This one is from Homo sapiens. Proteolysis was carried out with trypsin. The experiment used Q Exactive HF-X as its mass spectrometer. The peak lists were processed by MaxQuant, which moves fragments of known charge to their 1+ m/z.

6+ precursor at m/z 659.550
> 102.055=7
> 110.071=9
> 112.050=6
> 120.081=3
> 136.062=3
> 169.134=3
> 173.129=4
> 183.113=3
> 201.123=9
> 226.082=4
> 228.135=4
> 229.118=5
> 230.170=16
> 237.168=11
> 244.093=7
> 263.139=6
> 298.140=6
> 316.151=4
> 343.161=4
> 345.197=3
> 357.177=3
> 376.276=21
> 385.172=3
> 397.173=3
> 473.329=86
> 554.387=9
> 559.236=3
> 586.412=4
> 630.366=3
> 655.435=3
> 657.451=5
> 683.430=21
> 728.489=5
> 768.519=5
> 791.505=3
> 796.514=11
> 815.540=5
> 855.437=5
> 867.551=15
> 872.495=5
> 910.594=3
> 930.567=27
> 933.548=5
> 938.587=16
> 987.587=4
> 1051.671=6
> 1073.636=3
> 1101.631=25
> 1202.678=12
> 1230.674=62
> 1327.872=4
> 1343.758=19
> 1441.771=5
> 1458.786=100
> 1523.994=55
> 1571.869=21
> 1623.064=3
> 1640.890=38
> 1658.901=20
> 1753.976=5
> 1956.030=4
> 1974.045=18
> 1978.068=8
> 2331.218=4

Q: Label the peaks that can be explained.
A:
m/z 1458.79: b9
m/z 473.33: y2
m/z 1230.67: b7
m/z 1523.99: y10
m/z 1640.89: b11-H2O
m/z 930.57: b4
m/z 1101.63: b6
m/z 1571.87: b10
m/z 376.28: y1
m/z 683.43: internal-PVK[TMT6plex]E
m/z 1658.90: b11
m/z 1343.76: b8
m/z 1974.05: b14
m/z 230.17: cleaved tag
m/z 867.55: y12-H2O++
m/z 1202.68: a7
m/z 796.51: internal-PVK[TMT6plex]EL
m/z 237.17: y2++
m/z 201.12: internal-LS
m/z 554.39: internal-PVK[TMT6plex]
m/z 244.09: internal-NE
m/z 102.06: imm E
m/z 298.14: internal-DLS-H2O
m/z 1753.98: b12-H2O
m/z 657.45: y4
m/z 229.12: internal-LD
m/z 728.49: y5
m/z 815.54: b3
m/z 1441.77: b9-NH3
m/z 316.15: internal-DLS
m/z 586.41: y3
m/z 343.16: internal-DLN
m/z 987.59: b5
m/z 1956.03: b14-H2O
m/z 228.14: internal-LN
m/z 226.08: internal-NE-H2O
m/z 1327.87: y8
m/z 173.13: internal-LS-CO
m/z 183.11: internal-LS-H2O
m/z 1073.64: a6
m/z 357.18: internal-NEL
m/z 655.44: y8-H2O++
m/z 345.20: b1
m/z 1623.06: y11

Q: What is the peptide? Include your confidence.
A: [TMT6plex]-DK[TMT6plex]LDGNELDLSLSDLNEVPVK[TMT6plex]ELAALPK[TMT6plex] [99%]